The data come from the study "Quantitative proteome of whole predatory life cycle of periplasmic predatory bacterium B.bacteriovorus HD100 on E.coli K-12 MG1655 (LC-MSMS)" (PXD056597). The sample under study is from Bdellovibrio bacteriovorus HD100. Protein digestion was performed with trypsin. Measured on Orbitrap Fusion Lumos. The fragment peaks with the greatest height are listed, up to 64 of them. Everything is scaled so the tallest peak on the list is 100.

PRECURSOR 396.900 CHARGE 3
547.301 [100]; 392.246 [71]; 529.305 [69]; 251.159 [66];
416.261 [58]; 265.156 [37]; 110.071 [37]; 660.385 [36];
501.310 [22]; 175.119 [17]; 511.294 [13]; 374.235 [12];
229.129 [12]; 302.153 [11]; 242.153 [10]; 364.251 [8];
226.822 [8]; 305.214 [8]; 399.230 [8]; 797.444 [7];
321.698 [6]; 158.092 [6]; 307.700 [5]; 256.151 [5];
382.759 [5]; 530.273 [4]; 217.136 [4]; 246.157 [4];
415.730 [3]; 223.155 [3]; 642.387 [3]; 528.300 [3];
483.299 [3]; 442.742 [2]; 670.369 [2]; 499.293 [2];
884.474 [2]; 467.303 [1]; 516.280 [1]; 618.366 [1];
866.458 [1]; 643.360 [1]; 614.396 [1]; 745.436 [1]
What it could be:
- [+304.2071]-SHLMGIAR (99%)
Mods: a TMTpro tag on the N-terminus; Molecular formula: C45[13C]7H90N14[15N]2O13S; Calculated monoisotopic mass: 1187.6770 Da; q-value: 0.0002; Protein match: D-alanyl-D-alanine carboxypeptidease, putative (Bd1951, Q6MLQ6); Location: 244-251
Annotation: 175.119 -> y1; 246.157 -> y2; 416.261 -> y4; 547.301 -> y5; 660.385 -> y6; 797.444 -> y7; 392.246 -> b1; 529.305 -> b2; 265.156 -> b2 2+; 642.387 -> b3; 321.698 -> b3 2+; 415.730 -> b5 2+; 158.092 -> y1-NH3; 229.129 -> y2-NH3; 530.273 -> y5-NH3; 643.360 -> y6-NH3; 511.294 -> b2-H2O; 256.151 -> b2-H2O 2+; 364.251 -> a1; 501.310 -> a2; 614.396 -> a3; 302.153 -> internal LMG; 110.071 -> imm H; 305.214 -> whole tag